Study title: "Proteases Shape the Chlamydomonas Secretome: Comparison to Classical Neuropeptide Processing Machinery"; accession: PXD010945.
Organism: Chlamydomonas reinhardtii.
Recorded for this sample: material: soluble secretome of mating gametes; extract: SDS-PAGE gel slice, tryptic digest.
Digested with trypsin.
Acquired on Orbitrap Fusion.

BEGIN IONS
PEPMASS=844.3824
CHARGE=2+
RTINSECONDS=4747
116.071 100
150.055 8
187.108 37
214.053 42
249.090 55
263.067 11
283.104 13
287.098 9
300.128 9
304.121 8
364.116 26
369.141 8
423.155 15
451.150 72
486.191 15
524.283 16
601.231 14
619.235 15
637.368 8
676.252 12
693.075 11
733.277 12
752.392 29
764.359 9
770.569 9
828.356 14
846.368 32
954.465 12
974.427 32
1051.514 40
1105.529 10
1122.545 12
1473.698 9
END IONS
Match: TM(+15.99)DSPAGGLQLDGNQAP
Reliability: secure
Competing matches: none
Formula: C68H110N20O28S
Calculated monoisotopic mass: 1686.7519 Da
Share of listed intensity explained: 74%
Bond coverage: 10 of 16
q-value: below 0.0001
Source protein: shikimate kinase (CHLRE_10g436350v5, A0A2K3DA77)
Species: Chlamydomonas reinhardtii
Precursor neutral mass: 1686.750 Da
Residues the ladder does not order: T1-M2, P5-A6, L11-Q15
Assignments: 116.071 y1; 187.108 y2; 249.090 b2; 364.116 b3; 451.150 b4; 619.235 b6; 676.252 b7; 733.277 b8; 846.368 b9; 974.427 b10; 1051.514 y11-H2O; 1122.545 y12-H2O; 601.231 b6-H2O; 828.356 b9-H2O; 423.155 a4; 263.067 int(M(+15.99)D); 287.098 int(DGN); 300.128 int(GNQ); 524.283 int(PAGGLQ)